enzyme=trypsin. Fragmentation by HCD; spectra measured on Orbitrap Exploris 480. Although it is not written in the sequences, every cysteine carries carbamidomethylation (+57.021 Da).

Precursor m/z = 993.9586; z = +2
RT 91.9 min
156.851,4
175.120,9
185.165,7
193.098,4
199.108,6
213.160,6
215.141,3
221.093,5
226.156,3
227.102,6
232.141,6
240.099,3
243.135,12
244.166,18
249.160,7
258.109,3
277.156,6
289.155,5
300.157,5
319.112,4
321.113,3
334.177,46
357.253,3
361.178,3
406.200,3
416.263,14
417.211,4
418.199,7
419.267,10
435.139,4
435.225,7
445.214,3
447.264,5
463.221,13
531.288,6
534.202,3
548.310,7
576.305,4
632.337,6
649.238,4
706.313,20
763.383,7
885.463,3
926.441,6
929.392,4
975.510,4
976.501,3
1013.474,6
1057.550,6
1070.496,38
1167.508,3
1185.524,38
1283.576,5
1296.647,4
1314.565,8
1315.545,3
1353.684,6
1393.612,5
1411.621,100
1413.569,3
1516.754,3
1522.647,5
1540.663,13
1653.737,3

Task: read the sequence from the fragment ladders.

The precursor m/z of 993.9586 at charge 2+ translates to a neutral mass of 1985.903 Da.

Reading from the C-terminal end, the y series starts at water plus a proton (19.018):
y1 175.120: +156.102 = R
y3 416.263: +241.143 = a gap (could be L/I + Q, in either order)
y4 531.288: +115.025 = D
y5 632.337: +101.049 = T
y6 763.383: +131.046 = M
y7 926.441: +163.058 = Y
y8 1013.474: +87.033 = S
y9 1070.496: +57.022 = G
y10 1185.524: +115.028 = possibly D
y11 1314.565: +129.041 = E
y12 1411.621: +97.056 = P
y13 1540.663: +129.042 = E
y14 1653.737: +113.074 = L/I
Interval from the last y ion to the full peptide (MH+): 333.17 = an unread stretch

Start at 1.007 (a proton) and follow the b series from the N-terminus:
b? 334.177: +333.170 = an unread stretch
b? 447.264: +113.087 = L/I
b? 576.305: +129.041 = E

Reading, N- to C-terminus: [333.170 Da]LEPE[115.028 Da]GSYMTD[241.143 Da]R (unresolved stretches are given as masses). I and L are not distinguished.

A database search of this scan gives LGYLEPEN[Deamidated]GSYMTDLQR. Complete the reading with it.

- LGY: calculated 333.169, observed 333.170
- N[Deamidated]: calculated 115.027, observed 115.028
- LQ: calculated 241.143, observed 241.143
The peptide's calculated mass is 1985.904 Da.

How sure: 99%
Labelled peaks: y12 at 1411.621; b3 at 334.177; y10 at 1185.524; y9 at 1070.496; y12(2+) at 706.313; y3 at 416.263; y13 at 1540.663; GYLE internal at 463.221; LE internal at 243.135; a4 at 419.267; y1 at 175.120; y11 at 1314.565; YL-CO internal at 249.160; a5 at 548.310; y6 at 763.383; y8 at 1013.474; EP-CO internal at 199.108; EP internal at 227.102; YL internal at 277.156; y4 at 531.288; y7 at 926.441; y5 at 632.337; y12-H2O at 1393.612; GY internal at 221.093; y13-H2O at 1522.647; b4 at 447.264; GY-CO internal at 193.098; b5 at 576.305; YLE internal at 406.200; y14 at 1653.737; y10-H2O at 1167.508; LE-CO internal at 215.141